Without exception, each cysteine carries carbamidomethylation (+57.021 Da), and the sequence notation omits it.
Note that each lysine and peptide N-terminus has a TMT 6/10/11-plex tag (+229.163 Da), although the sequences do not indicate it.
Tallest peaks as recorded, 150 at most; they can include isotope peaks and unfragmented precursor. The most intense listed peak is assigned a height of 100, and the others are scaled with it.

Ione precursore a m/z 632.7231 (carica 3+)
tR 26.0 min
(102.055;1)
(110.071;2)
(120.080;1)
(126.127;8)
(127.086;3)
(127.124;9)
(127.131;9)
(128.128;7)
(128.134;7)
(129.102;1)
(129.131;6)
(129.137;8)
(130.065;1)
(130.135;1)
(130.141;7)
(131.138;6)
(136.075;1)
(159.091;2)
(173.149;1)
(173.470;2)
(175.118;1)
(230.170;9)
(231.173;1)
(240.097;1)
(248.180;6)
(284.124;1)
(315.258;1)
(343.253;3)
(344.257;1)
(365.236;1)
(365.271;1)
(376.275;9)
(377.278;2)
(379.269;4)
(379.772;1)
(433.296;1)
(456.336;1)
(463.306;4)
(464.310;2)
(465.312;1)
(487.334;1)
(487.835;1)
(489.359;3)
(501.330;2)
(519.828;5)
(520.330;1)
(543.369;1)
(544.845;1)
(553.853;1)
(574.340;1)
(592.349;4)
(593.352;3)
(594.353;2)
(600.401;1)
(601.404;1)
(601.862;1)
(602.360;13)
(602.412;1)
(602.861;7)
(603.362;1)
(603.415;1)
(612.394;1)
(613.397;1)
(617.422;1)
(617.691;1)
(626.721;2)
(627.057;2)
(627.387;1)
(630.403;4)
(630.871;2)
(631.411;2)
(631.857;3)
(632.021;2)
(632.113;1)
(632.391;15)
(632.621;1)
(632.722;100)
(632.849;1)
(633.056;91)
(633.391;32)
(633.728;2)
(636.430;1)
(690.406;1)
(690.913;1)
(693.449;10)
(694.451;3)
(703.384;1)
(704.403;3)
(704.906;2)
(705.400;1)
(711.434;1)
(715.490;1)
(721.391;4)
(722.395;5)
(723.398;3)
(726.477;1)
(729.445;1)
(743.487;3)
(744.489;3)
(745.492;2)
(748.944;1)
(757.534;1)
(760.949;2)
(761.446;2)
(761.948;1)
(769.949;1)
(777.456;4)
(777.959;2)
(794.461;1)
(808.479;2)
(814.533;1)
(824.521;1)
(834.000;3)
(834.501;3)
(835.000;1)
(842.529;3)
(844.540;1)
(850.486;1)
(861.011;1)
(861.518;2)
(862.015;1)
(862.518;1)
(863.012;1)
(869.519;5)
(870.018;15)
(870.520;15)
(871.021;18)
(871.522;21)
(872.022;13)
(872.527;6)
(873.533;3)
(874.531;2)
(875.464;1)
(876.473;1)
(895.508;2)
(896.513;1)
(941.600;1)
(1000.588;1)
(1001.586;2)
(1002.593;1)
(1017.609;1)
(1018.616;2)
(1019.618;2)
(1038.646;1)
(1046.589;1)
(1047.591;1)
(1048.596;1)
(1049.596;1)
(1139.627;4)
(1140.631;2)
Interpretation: LGKPFSN(+0.98)GFIK
Probability correct: 99%
Alternative assignments: n/a
PTMs: deamidation on N7
Formula: C82[13C]12H149N16[15N]3O21
Share of listed intensity explained: 62%
Bond coverage: 9 of 10
Organism: Chaetomium thermophilum
Stretches of unproven order: P4-F5
Peak assignments: 120.080 Imm-F, 126.127 reporter, 127.124 reporter, 127.131 reporter, 128.128 reporter, 128.134 reporter, 129.131 reporter, 129.137 reporter, 130.135 reporter, 130.141 reporter, 131.138 reporter, 230.170 tag ion, 231.173 tag ion M+1, 315.258 a1, 343.253 b1, 344.257 b1 M+1, 376.275 y1, 377.278 y1 M+1, 379.269 b3²⁺, 379.772 b3²⁺ M+1, 489.359 y2, 501.330 b5²⁺, 544.845 b6²⁺, 602.360 b7²⁺, 602.861 b7²⁺ M+1, 603.362 b7²⁺ M+2, 626.721 p-H2O³⁺, 627.057 p-H2O³⁺ M+1, 627.387 p-H2O³⁺ M+2, 630.871 b8²⁺, 632.722 p³⁺, 633.056 p³⁺ M+1, 633.391 p³⁺ M+2, 633.728 p³⁺ M+3, 636.430 y3, 693.449 y4, 694.451 y4 M+1, 704.403 b9²⁺, 704.906 b9²⁺ M+1, 748.944 y9²⁺, 757.534 b3, 760.949 b10²⁺, 761.446 b10²⁺ M+1, 761.948 b10²⁺ M+2, 777.456 y10²⁺, 777.959 y10²⁺ M+1, 808.479 y5, 895.508 y6, 896.513 y6 M+1, 1139.627 y8, 1140.631 y8 M+1

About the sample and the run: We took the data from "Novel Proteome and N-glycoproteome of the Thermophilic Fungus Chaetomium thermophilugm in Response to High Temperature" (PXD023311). Source species: Thermochaetoides thermophila. Recorded for this sample: strain: CGMCC 3.17990; material: mycelium; medium: CCM medium; time: 3 days growth; temperature: 30, 50 and 55 °C mixed in one TMT set; fraction: 8. Digestion: trypsin. Fragment spectra were generated by HCD and measured on Q Exactive Plus.